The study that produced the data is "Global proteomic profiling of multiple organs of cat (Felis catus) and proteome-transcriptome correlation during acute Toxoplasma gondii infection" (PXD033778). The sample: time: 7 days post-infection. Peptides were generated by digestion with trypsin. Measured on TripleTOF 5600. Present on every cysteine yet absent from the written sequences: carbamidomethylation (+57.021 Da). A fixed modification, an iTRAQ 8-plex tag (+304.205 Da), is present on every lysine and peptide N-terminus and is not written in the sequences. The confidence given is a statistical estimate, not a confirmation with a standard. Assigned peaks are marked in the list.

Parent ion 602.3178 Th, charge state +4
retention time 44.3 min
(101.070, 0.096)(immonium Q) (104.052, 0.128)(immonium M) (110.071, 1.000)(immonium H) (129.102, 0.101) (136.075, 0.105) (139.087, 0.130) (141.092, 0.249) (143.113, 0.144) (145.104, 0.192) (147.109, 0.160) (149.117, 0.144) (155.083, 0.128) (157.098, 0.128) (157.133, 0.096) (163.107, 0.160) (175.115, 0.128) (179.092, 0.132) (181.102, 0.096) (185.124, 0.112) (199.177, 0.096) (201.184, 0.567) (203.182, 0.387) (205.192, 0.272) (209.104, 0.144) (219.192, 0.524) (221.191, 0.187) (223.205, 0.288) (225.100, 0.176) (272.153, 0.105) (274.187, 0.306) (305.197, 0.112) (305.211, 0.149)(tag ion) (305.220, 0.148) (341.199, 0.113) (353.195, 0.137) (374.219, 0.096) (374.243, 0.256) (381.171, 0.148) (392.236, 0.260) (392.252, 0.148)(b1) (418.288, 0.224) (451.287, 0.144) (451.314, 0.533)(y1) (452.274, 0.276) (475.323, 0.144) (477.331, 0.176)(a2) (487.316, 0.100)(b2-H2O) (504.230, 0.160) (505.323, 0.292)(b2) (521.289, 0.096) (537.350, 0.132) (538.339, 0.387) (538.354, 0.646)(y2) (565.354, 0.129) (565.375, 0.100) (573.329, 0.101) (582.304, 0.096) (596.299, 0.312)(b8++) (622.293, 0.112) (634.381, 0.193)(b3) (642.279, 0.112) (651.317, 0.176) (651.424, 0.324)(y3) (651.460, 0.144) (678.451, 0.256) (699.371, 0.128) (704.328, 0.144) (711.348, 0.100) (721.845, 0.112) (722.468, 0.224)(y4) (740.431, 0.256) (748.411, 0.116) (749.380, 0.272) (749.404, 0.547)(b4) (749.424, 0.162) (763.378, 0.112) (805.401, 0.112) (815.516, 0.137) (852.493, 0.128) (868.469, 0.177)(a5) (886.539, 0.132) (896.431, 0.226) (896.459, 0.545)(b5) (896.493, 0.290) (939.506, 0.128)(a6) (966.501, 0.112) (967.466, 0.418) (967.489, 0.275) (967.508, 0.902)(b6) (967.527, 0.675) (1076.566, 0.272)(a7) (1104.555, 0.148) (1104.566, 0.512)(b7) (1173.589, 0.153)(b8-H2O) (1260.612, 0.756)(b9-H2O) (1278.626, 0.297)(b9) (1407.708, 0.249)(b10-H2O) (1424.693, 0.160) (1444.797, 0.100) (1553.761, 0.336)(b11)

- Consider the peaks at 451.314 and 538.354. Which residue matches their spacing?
  The step is 87.040; serine (S) has residue mass 87.032 and matches it.

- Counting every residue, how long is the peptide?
  16 residues in total.

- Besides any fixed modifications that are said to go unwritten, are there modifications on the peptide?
  No modifications to list.

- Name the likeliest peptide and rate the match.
  SIEDFAHSSFQMALSK
Assignment confidence: 0.99

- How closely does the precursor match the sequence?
  Using the theoretical m/z of 602.3200, one obtains an error of -3.7 ppm.

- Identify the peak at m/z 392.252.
  m/z 392.252 is assigned as b1, that is, the first residue (S), charge 1+.

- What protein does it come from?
  Isocitrate dehydrogenase [NADP] (IDH1, A0ABI7YFB6), residues 188 to 203.

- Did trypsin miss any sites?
  No.